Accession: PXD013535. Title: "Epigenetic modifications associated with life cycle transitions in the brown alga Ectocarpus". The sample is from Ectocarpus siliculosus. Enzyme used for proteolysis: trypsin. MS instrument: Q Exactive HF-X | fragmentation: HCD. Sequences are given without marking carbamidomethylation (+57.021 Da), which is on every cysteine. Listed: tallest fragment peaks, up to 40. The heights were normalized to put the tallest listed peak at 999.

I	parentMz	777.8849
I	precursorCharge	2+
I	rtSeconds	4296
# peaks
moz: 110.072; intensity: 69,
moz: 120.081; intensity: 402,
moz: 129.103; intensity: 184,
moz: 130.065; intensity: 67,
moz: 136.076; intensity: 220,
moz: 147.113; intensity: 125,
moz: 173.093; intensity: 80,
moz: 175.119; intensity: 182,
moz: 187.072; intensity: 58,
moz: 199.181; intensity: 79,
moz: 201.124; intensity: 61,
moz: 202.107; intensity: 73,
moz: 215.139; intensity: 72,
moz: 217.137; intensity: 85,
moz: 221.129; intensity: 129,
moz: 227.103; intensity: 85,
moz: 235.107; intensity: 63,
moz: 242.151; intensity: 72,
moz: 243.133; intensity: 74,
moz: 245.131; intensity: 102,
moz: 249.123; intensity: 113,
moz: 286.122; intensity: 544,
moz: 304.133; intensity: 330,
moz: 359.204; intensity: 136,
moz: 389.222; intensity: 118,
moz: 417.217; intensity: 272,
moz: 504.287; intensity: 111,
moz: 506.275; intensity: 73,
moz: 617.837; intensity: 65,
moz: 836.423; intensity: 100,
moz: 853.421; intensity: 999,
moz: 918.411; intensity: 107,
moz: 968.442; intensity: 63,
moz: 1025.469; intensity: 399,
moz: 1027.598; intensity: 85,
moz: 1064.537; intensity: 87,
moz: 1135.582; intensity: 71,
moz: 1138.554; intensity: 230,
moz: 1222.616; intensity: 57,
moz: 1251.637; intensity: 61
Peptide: ATMLIGDPSYFPSR 99%
Chemical formula: C70H107N17O21S
Calculated monoisotopic mass: 1553.7548 Da
Mass error: +0.3 ppm
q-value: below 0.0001
Taxon: Ectocarpus siliculosus
Observed mass: 1553.755 Da
Identified fragments: 120.081 [imm F], 136.076 [imm Y], 173.093 [b2], 175.119 [y1], 217.137 [int. ML-28], 245.131 [int. ML], 286.122 [b3-18], 304.133 [b3], 359.204 [y3], 389.222 [a4], 417.217 [b4], 506.275 [y4], 853.421 [y7], 968.442 [y8], 1025.469 [y9], 1138.554 [y10], 1251.637 [y11]